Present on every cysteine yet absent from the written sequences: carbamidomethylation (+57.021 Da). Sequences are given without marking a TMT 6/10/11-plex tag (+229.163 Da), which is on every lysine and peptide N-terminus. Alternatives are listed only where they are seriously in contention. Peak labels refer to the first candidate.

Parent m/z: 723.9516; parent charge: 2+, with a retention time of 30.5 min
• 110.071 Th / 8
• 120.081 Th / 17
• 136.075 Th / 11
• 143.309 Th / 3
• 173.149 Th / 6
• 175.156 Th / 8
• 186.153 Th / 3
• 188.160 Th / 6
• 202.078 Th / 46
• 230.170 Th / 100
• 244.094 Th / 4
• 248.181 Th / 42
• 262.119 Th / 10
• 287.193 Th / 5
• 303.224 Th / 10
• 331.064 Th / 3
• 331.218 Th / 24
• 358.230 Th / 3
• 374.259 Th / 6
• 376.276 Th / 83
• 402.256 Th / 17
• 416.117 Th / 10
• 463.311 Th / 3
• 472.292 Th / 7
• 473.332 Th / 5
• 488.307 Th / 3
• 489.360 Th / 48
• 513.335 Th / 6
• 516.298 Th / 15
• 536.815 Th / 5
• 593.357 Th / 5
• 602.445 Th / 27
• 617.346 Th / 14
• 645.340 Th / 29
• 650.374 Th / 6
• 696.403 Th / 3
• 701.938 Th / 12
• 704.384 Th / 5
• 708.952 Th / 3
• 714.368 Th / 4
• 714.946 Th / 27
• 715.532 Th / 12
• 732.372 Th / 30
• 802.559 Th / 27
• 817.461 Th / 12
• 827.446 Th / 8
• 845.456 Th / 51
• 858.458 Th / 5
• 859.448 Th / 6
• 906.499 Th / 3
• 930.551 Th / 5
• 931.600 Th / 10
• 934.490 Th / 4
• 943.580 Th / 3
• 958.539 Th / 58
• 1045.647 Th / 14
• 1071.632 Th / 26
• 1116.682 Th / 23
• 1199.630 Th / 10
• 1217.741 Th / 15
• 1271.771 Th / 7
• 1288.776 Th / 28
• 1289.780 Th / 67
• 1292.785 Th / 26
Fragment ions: 376.276 is y1, 489.360 is y2, 602.445 is y3, 715.532 is y4, 802.559 is y5, 931.600 is y6, 1045.647 is y7, 1116.682 is y8, 331.218 is b1, 402.256 is b2, 516.298 is b3, 645.340 is b4, 732.372 is b5, 845.456 is b6, 958.539 is b7, 1071.632 is b8, 714.368 is b5-H2O, 827.446 is b6-H2O, 303.224 is a1, 374.259 is a2, 488.307 is a3, 617.346 is a4, 817.461 is a6, 930.551 is a7, 714.946 is parent-H2O++, 244.094 is internal NE, 230.170 is whole tag
Likeliest peptide: TANESLIIK [99%]
Modifications: only the fixed ones
Formula: C59[13C]8H117N13[15N]2O19
Matched intensity: 62%
Backbone bonds with an ion: 8 of 8
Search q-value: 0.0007

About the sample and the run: This one is from Chryseobacterium sp. P567. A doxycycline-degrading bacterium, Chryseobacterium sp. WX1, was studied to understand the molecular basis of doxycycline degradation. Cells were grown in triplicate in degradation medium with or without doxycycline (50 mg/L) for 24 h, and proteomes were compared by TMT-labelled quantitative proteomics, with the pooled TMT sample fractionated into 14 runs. Conditions of this sample: strain: WX1; material: cells; time: 24 h; medium: doxycycline degradation medium. The peptides come from proteins digested with trypsin. Note that the data were acquired on Orbitrap Exploris 480 with HCD fragmentation.